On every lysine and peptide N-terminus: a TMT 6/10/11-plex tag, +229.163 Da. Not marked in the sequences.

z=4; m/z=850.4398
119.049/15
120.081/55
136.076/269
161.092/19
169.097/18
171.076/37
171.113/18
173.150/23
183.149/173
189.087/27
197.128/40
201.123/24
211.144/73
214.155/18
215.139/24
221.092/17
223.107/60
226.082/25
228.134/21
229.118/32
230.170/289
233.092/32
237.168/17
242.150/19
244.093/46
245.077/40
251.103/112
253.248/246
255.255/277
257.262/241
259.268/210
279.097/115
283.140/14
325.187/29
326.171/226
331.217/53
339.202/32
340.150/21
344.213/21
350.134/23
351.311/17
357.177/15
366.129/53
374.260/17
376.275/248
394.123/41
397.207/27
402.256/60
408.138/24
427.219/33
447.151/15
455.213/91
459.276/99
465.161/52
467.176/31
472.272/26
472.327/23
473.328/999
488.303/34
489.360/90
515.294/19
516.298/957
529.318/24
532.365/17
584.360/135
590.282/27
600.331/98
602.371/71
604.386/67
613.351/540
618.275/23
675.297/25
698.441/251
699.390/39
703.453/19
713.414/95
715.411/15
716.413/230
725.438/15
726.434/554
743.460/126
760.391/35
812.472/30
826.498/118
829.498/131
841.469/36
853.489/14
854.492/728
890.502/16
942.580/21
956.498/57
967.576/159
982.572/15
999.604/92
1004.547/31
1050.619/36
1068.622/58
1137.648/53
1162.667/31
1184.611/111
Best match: TAGGPLQITSYDYDAPIDEYGLLNEPK (99%)
Chemical formula: C148[13C]8H238N32[15N]2O50
Calculated mass: 3397.7335 Da
Cleavages seen: 17 of 26
Protein: Beta-galactosidase (KIW84_071897, A0A9D4VLY0)
Species: Pisum sativum
Precursor neutral mass: 3397.730 Da
Annotation: 136.076 imm Y, 161.092 int. TS-CO, 169.097 int. AP, 171.076 int. TS-H2O, 171.113 int. GL, 183.149 int. PL-CO, 189.087 int. TS, 197.128 int. IT-H2O, 201.123 int. ID-CO, 211.144 int. PL, 214.155 int. LQ-CO, 215.139 int. IT, 221.092 int. YG, 223.107 int. SY-CO, 226.082 int. NE-H2O, 228.134 int. LN, 229.118 int. ID, 230.170 cleaved tag, 233.092 int. SY-H2O, 237.168 y2++, 242.150 int. LQ, 244.093 int. NE, 245.077 int. DE, 251.103 int. SY, 279.097 int. YD, 283.140 int. AGGP, 325.187 int. GGPL, 326.171 int. PID, 331.217 b1, 339.202 int. PLQ, 350.134 int. YDA, 357.177 int. LNE, 366.129 int. SYD, 374.260 a2, 376.275 y1, 394.123 int. DYD, 397.207 int. DAPI, 402.256 b2, 408.138 int. DEY, 455.213 int. PIDE, 459.276 b3, 465.161 int. DYDA, 467.176 int. TSYD, 473.328 y2, 488.303 a4, 516.298 b4, 584.360 y3-H2O, 602.371 y3, 613.351 b5, 618.275 int. PIDEY, 675.297 int. PIDEYG, 698.441 a6, 699.390 y4-NH3, 716.413 y4, 726.434 b6, 812.472 y5-NH3, 826.498 a7, 829.498 y5, 854.492 b7, 942.580 y6, 967.576 b8, 982.572 y7-NH3, 999.604 y7, 1050.619 b9-H2O, 1068.622 b9, 1137.648 b10-H2O, 1162.667 y8

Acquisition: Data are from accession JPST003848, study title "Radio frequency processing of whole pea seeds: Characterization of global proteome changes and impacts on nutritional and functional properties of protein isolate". The sample was taken from Lathyrus oleraceus subsp. oleraceus. Experimental condition: material: seed protein isolate. Digest: trypsin. Instrument: Q Exactive.